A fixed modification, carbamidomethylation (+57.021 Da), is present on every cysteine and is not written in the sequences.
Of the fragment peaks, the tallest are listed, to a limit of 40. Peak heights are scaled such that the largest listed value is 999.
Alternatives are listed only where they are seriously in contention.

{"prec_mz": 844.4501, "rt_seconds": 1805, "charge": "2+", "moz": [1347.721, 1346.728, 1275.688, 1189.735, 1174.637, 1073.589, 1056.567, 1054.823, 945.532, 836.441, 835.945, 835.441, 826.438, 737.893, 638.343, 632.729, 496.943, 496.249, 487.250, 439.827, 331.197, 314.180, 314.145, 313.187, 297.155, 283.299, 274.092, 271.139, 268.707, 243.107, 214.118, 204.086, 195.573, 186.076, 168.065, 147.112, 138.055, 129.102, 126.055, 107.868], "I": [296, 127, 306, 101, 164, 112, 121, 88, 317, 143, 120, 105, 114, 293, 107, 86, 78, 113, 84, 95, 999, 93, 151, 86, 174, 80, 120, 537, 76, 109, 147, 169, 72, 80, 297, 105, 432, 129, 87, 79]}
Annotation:
| m/z | ion |
|---|---|
| 147.112 | y1 |
| 331.197 | y3 |
| 945.532 | y9 |
| 1073.589 | y10 |
| 1174.637 | y11 |
| 1275.688 | y12 |
| 638.343 | y12++ |
| 1346.728 | y13 |
| 737.893 | y15++ |
| 214.118 | b2 |
| 271.139 | b3 |
| 129.102 | y1-H2O |
| 313.187 | y3-H2O |
| 1056.567 | y10-NH3 |
| 496.249 | b6-H2O |
| 835.441 | prec-H2O++ |
| 243.107 | internal-NGA |
| 314.145 | internal-NGAA |
| 835.945 | prec-H2O++ isotope |
| 836.441 | prec-H2O++ 2nd isotope |
Rank 1: VNGAATTQGVQTTKPSK
ID confidence: firm
Molecular formula: C70H122N22O26
Precursor mass error: -2.6 ppm
Matched intensity: 61%
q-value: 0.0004
Order taken from the database: V1-N2, G9-K14, P15-S16

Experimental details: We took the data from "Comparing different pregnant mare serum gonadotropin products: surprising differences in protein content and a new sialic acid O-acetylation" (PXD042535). The sample under study is from Equus caballus. The study compares the protein composition and the site-specific N-glycosylation of four commercial pregnant mare serum gonadotropin (equine chorionic gonadotropin) products by proteomics. Each product is one run, analysed for protein identification and glycopeptides. Sample conditions: material: pregnant mare serum gonadotropin product; product: company D. Cleaved with trypsin. Instrument of acquisition: Q Exactive.